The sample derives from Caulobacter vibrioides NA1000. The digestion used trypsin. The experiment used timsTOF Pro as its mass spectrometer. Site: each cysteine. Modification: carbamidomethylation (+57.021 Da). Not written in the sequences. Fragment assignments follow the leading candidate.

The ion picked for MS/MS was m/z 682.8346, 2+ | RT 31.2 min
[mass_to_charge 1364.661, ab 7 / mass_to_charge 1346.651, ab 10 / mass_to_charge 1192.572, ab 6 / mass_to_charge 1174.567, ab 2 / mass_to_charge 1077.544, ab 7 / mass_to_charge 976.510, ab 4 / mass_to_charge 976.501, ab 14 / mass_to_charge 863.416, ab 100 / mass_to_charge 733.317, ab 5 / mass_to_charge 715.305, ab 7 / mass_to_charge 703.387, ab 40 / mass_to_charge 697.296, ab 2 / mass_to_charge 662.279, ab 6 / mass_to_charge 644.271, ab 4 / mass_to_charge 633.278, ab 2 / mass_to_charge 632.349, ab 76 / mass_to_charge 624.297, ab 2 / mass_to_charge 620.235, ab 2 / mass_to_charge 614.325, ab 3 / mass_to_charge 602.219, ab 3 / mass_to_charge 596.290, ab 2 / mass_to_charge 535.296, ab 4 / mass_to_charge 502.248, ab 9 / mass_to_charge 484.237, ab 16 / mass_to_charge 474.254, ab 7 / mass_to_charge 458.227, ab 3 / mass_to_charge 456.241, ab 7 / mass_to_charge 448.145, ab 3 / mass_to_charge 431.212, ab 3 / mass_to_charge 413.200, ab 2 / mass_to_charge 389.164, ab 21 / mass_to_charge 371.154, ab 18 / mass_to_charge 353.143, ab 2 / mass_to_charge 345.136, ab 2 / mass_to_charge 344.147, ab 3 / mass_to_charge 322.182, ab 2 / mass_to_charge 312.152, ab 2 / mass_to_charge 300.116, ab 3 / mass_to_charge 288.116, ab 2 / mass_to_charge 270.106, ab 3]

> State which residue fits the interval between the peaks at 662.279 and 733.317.
Subtraction gives 71.038, which matches the residue mass of alanine (A) (71.037).

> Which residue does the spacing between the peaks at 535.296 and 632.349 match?
For a gap of 97.053, the match is proline (P), with residue mass 97.053.

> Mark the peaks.
863.416 [y8+]; 632.349 [y6+]; 703.387 [y7+]; 389.164 [b4+]; 371.154 [b4-H2O+]; 484.237 [b5-H2O+]; 976.501 [y9+]; 502.248 [b5+]; 474.254 [a5+]; 715.305 [b7-H2O+]; 1077.544 [y10+]; 1364.661 [prec+]; 1192.572 [y11+]; 662.279 [b6+]; 733.317 [b7+]; 535.296 [y5+]; 644.271 [b6-H2O+]; 270.106 [b3-H2O+]; 431.212 [int(TDTI)]; 288.116 [b3+]; 1174.567 [y11-H2O+]; 322.182 [y2+]

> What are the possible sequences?
ATDTICAPGGVFR
Posterior probability: 99%
Not ruled out: none found

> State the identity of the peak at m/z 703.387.
m/z 703.387 is identified as y7+, representing the last 7 residues (APGGVFR), charge 1+.

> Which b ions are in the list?
b3, b4, b5, b6 and b7.

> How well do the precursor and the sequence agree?
Taking 682.8350 as the calculated m/z, the error equals -0.6 ppm.

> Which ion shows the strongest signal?
The peak at m/z 863.416 comes from y8+, that is, the last 8 residues (CAPGGVFR), charge 1+.